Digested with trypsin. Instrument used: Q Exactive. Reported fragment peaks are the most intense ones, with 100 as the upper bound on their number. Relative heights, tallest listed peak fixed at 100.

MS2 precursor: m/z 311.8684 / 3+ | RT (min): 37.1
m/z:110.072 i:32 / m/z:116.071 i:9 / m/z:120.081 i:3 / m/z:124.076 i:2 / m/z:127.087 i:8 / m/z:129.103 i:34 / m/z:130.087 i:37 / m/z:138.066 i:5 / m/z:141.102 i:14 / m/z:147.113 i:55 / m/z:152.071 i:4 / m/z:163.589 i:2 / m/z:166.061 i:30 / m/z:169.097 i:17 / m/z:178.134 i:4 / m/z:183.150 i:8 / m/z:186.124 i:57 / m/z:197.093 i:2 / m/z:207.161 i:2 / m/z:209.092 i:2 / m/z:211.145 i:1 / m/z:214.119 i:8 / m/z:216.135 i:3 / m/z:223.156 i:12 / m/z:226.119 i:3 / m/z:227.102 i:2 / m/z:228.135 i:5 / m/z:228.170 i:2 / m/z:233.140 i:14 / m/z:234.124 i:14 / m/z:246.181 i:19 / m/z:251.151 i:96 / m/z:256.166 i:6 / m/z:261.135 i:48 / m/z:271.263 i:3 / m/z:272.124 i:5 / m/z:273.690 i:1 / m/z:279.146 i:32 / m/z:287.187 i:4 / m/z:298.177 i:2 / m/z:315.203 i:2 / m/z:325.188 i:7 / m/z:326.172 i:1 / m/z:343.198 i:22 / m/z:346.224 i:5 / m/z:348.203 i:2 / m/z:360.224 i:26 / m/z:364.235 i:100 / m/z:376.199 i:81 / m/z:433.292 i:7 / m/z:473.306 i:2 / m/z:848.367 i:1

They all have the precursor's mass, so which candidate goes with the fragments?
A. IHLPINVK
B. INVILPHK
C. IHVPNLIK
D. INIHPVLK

A: IHLPINVK. In terms of matched b and y ions, the counts are 6 for A, 2 for B, 2 for C and 2 for D.

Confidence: almost certain
Identified fragments: 110.072 imm H, 129.103 y1-H2O, 130.087 y1-NH3, 147.113 y1, 183.150 int LP-CO, 186.124 int NV-CO, 211.145 int LP, 214.119 int NV, 223.156 a2, 228.135 int IN, 228.170 y2-H2O, 233.140 b2-H2O, 246.181 y2, 251.151 b2, 325.188 int PIN, 343.198 y3-NH3, 346.224 b3-H2O, 348.203 int HLP, 360.224 y3, 364.235 b3, 473.306 y4